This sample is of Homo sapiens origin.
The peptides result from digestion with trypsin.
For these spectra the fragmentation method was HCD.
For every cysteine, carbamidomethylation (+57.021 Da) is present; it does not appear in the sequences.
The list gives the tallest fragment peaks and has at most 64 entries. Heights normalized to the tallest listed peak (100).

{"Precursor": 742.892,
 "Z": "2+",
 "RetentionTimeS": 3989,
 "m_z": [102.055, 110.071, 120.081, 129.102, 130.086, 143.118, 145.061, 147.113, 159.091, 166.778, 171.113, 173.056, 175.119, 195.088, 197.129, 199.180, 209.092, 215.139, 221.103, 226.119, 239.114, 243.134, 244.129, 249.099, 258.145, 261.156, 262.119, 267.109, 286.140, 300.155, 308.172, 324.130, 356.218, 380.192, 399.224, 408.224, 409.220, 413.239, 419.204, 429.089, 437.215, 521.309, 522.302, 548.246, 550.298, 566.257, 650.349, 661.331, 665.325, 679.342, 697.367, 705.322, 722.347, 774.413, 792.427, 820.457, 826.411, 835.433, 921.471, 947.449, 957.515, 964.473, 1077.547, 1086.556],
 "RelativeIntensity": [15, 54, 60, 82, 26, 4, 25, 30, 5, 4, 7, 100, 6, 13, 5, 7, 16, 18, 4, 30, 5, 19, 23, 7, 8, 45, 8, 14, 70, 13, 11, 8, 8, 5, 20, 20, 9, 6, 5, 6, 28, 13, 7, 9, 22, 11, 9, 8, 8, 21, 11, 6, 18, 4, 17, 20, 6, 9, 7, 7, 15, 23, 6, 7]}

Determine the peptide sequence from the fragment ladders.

The neutral mass of the precursor (m/z 742.892, 2+) is 1483.769 Da.

y ions, from the C-terminus, starting at water plus a proton (19.018):
y1 147.113: +128.095 = K
y2 261.156: +114.043 = N
y3 408.224: +147.068 = F
y4 521.309: +113.085 = L/I
y5 650.349: +129.040 = E
y7 820.457: +170.108 = a gap that fits A + V, or G + L/I (order open)
y8 957.515: +137.058 = H
y9 1086.556: +129.041 = E
Going from the last y ion to the whole peptide (MH+): 398.22 = a gap, not read here

Starting from a proton (1.007), the b series reads from the N-terminus:
b(n) 173.056: +172.049 = a gap that fits D + G (order open)
b(n) 286.140: +113.084 = L/I
b(n) 399.224: +113.084 = L/I
b(n) 665.325: +266.101 = a gap that fits E + H (order open)
b(n) 722.347: +57.022 = G
b(n) 835.433: +113.086 = L/I
b(n) 964.473: +129.040 = E

What the steps support is [172.049]LLEHGLELFNK; they leave the rest open. Each L may be isoleucine.

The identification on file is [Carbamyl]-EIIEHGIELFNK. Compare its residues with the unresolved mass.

[Carbamyl]-E accounts for the 172.049 gap (calc. 172.048).
The peptide's calculated mass is 1483.767 Da.

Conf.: almost certain
Peak identities: 147.113 -> y1 | 261.156 -> y2 | 408.224 -> y3 | 521.309 -> y4 | 650.349 -> y5 | 820.457 -> y7 | 957.515 -> y8 | 1086.556 -> y9 | 173.056 -> b1 | 286.140 -> b2 | 399.224 -> b3 | 665.325 -> b5 | 722.347 -> b6 | 835.433 -> b7 | 964.473 -> b8 | 129.102 -> y1-H2O | 130.086 -> y1-NH3 | 244.129 -> y2-NH3 | 661.331 -> b11-NH3 2+ | 145.061 -> a1 | 258.145 -> a2 | 143.118 -> int(GI-CO) | 171.113 -> int(GI) | 195.088 -> int(HG) | 215.139 -> int(IE-CO) | 239.114 -> int(EH-CO) | 243.134 -> int(IE) | 249.099 -> int(EH-H2O) | 262.119 -> int(FN) | 267.109 -> int(EH) | 300.155 -> int(GIE) | 308.172 -> int(HGI) | 324.130 -> int(EHG) | 356.218 -> int(IIE) | 380.192 -> int(IEH) | 413.239 -> int(GIEL) | 437.215 -> int(IEHG) | 102.055 -> imm(E) | 110.071 -> imm(H) | 120.081 -> imm(F)